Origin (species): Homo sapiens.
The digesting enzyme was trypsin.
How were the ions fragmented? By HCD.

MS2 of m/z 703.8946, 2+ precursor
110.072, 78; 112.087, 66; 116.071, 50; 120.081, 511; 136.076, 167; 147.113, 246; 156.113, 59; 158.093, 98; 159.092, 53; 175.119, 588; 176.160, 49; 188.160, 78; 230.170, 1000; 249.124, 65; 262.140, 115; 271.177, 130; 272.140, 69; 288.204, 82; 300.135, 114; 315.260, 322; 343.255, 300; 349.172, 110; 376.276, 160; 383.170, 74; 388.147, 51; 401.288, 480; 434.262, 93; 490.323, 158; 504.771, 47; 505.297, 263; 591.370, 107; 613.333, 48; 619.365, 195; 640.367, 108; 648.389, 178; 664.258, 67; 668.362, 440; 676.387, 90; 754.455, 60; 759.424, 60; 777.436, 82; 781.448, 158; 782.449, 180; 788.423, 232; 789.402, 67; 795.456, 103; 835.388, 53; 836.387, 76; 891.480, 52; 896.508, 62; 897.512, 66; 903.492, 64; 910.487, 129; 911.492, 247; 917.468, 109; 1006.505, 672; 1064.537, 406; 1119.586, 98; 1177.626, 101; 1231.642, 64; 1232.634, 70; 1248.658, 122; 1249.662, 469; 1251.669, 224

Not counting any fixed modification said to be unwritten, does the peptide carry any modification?
Yes. Reportable: a TMT 6/10/11-plex tag on the N-terminus.

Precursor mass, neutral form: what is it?
That works out to 1405.775 Da: (m/z − 1.00728) × 2.

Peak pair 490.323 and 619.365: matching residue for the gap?
The gap amounts to 129.042; the matching residue is glutamate (E) at residue mass 129.043.

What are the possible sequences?
(tmt)-IFEGTNDILR - firm

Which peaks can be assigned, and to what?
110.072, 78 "n/a"; 112.087, 66 "imm(R-NH3)"; 116.071, 50 "n/a"; 120.081, 511 "imm(F)"; 136.076, 167 "n/a"; 147.113, 246 "n/a"; 156.113, 59 "n/a"; 158.093, 98 "y1-NH3"; 159.092, 53 "n/a"; 175.119, 588 "y1"; 176.160, 49 "n/a"; 188.160, 78 "n/a"; 230.170, 1000 "tag ion"; 249.124, 65 "n/a"; 262.140, 115 "n/a"; 271.177, 130 "y2-NH3"; 272.140, 69 "n/a"; 288.204, 82 "y2"; 300.135, 114 "n/a"; 315.260, 322 "a1"; 343.255, 300 "b1"; 349.172, 110 "n/a"; 376.276, 160 "n/a"; 383.170, 74 "n/a"; 388.147, 51 "int(GTND)"; 401.288, 480 "y3"; 434.262, 93 "n/a"; 490.323, 158 "b2"; 504.771, 47 "n/a"; 505.297, 263 "n/a"; 591.370, 107 "a3"; 613.333, 48 "y5-NH3"; 619.365, 195 "b3"; 640.367, 108 "n/a"; 648.389, 178 "a4"; 664.258, 67 "n/a"; 668.362, 440 "n/a"; 676.387, 90 "b4"; 754.455, 60 "n/a"; 759.424, 60 "b5-H2O"; 777.436, 82 "b5"; 781.448, 158 "n/a"; 782.449, 180 "n/a"; 788.423, 232 "y7"; 789.402, 67 "n/a"; 795.456, 103 "n/a"; 835.388, 53 "n/a"; 836.387, 76 "n/a"; 891.480, 52 "b6"; 896.508, 62 "n/a"; 897.512, 66 "n/a"; 903.492, 64 "n/a"; 910.487, 129 "n/a"; 911.492, 247 "n/a"; 917.468, 109 "y8"; 1006.505, 672 "b7"; 1064.537, 406 "y9"; 1119.586, 98 "b8"; 1177.626, 101 "n/a"; 1231.642, 64 "n/a"; 1232.634, 70 "n/a"; 1248.658, 122 "n/a"; 1249.662, 469 "n/a"; 1251.669, 224 "n/a"

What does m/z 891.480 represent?
m/z 891.480 is due to b6, that is, the first 6 residues (IFEGTN), charge 1+.

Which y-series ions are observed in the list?
y1, y2, y3, y7, y8 and y9.

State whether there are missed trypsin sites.
Zero missed sites.